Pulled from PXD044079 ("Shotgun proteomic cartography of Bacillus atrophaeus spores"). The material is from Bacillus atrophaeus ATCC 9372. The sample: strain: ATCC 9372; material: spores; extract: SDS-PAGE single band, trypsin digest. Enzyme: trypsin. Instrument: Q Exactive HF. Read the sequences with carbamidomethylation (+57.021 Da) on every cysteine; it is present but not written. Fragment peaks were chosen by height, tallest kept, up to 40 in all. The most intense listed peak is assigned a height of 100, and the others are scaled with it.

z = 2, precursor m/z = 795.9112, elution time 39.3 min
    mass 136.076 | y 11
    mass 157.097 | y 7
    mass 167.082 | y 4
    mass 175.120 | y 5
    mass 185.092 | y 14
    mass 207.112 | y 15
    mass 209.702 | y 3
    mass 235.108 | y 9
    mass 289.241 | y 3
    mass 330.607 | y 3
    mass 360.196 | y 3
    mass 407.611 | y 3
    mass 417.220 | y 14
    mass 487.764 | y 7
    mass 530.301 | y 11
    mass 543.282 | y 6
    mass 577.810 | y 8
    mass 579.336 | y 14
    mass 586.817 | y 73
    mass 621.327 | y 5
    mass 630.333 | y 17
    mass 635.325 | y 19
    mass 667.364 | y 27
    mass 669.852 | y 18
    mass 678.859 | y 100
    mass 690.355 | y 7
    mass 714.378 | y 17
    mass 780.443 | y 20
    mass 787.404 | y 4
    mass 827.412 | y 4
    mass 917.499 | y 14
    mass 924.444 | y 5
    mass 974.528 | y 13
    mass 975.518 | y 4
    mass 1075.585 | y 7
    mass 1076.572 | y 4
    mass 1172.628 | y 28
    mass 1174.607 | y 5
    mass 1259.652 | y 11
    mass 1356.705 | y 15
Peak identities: 175.120 y1 +R; 360.196 y3 +NA; 417.220 y4 +G; 530.301 y5 +I; 667.364 y6 +H; 780.443 y7 +L; 917.499 y8 +H; 974.528 y9 +G; 487.764 y9 2+; 1075.585 y10 +T; 1172.628 y11 +P; 586.817 y11 2+; 1259.652 y12 +S; 630.333 y12 2+; 1356.705 y13 +P; 678.859 y13 2+; 714.378 y14 2+ +A; 235.108 b2 +YA; 924.444 b9; 1174.607 b11 +HI; 577.810 y11-H2O 2+; 621.327 y12-H2O 2+; 669.852 y13-H2O 2+; 207.112 a2; 787.404 precursor-NH3 2+; 157.097 int. PS-CO; 167.082 int. PS-H2O; 185.092 int. PS; 136.076 imm(Y)
Putative peptide: YAPSPTGHLHIGNAR (prob. 99%)
Modified residues: none
Precursor error: +1.0 ppm
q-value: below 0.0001
Protein match: Glutamate--tRNA ligase (gltX, A0ABN3ZL38)
Position in protein: 9-23
Measured neutral mass: 1589.808 Da
Residues the ladder does not order: N13-A14